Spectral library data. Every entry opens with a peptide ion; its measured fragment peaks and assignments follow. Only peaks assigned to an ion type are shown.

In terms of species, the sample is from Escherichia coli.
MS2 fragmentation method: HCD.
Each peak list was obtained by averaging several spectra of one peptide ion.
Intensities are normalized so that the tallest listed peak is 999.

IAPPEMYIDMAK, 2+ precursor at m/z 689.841
102.055 132 imm(E)
104.053 218 imm(M)
129.102 476 y_1-18
130.087 288 y_1-17
136.076 517 imm(Y)
147.113 525 y_1
157.134 186 a_2
185.129 155 b_2
199.108 105 int. PE-28
201.123 182 y_2-17
203.085 101 int. MA
218.150 167 y_2
227.103 167 int. PE
229.118 139 int. ID
349.190 217 y_3
549.254 338 y_9^2+
597.781 999 y_10^2+
871.406 154 y_7
1000.447 122 y_8
1097.501 324 y_9
1194.555 101 y_10
How sure: very high, 99%

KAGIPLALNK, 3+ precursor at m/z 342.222
84.082 546 imm(K-17)
86.098 999 imm(L/I)
87.056 69 imm(N)
120.082 94 b_3-18^2+
129.103 396 y_1-18
130.087 72 y_1-17
147.114 145 y_1
183.114 51 b_2-17
243.147 44 y_2-18
244.131 105 y_2-17
261.158 326 y_2
328.213 64 y_6^2+
353.221 49 b_4-17
370.247 646 b_4
374.242 130 y_3
439.306 118 a_5
445.280 353 y_4
467.301 163 b_5
558.365 85 y_5
580.385 53 b_6
How sure: very high, 99%